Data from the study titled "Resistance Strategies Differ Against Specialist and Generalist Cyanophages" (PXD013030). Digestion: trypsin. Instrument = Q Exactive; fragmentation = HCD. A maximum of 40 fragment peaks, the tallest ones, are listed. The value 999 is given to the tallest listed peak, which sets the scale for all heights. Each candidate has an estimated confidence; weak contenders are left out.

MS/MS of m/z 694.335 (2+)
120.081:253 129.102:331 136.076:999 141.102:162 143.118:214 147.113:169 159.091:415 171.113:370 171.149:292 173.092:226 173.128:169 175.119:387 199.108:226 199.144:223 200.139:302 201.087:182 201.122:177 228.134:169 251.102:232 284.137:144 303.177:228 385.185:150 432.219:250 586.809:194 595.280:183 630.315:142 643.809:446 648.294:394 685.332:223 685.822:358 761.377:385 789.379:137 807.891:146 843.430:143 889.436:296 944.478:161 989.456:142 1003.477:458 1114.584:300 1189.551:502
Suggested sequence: TPWNQLTDEQR
Confidence: 0.99
Competing matches: none
Mods: none
Elemental formula: C59H90N18O21
Cleavages seen: 9 of 10
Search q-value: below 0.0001
Neutral mass: 1386.655 Da
Assignments: 159.09: W immonium, 171.11: a2, 175.12: y1, 199.11: b2, 284.14: int. PW, 303.18: y2, 385.19: b3, 432.22: y3, 595.28: y9 2+, 643.81: y10 2+, 648.29: y5, 685.33: precursor-H2O 2+, 685.82: precursor-NH3 2+, 761.38: y6, 889.44: y7, 1003.48: y8, 1189.55: y9